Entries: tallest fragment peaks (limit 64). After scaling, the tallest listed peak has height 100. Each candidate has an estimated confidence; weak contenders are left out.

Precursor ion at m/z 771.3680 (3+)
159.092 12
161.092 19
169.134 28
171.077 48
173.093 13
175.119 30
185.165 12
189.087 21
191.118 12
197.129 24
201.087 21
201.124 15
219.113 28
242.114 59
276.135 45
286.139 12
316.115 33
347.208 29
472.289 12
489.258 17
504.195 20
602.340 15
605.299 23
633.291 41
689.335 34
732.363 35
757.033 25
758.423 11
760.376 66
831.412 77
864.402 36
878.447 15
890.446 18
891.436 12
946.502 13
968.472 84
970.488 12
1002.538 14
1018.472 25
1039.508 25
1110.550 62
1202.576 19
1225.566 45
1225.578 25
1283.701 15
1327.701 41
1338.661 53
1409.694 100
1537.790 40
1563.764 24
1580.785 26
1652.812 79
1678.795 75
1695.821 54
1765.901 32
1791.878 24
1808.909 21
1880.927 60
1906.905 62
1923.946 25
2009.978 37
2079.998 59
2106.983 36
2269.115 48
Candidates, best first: {"STAEDIDKALDAAH[+57.0215]AAADAWGR": "20%", "STAEDIDKALDAAHAAAD[+57.0215]AWGR": "5%", "STAEDIDKALD[+57.0215]AAHAAADAWGR": "5%", "anything else": "70%"}
Positional isomers that this scan does not fully resolve.
What each peak is (best match): 159.092 [immonium W]; 161.092 [a2]; 171.077 [b2-H2O]; 175.119 [y1]; 189.087 [b2]; 242.114 [b3-H2O]; 316.115 [AED internal]; 489.258 [y4]; 504.195 [b5]; 1018.472 [y19-NH3++]; 1563.764 [y15-NH3]; 1580.785 [y15]; 1678.795 [y16-NH3]; 1695.821 [y16]; 1791.878 [y17-NH3]; 1808.909 [y17]; 1906.905 [y18-NH3]; 1923.946 [y18]; 2106.983 [y20-NH3]

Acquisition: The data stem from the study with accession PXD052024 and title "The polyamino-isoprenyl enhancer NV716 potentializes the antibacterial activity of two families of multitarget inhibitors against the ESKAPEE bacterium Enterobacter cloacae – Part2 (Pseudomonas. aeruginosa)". Sample organism: Pseudomonas aeruginosa BWHPSA046. Experimental condition: strain: PAO1; material: total cell lysate; extract: streptavidin enrichment of desthiobiotin-clicked proteins. Proteins were cut into peptides with trypsin. Spectra were acquired on Q Exactive Plus. Fragment peaks have been charge-reduced to 1+ wherever their charge could be determined.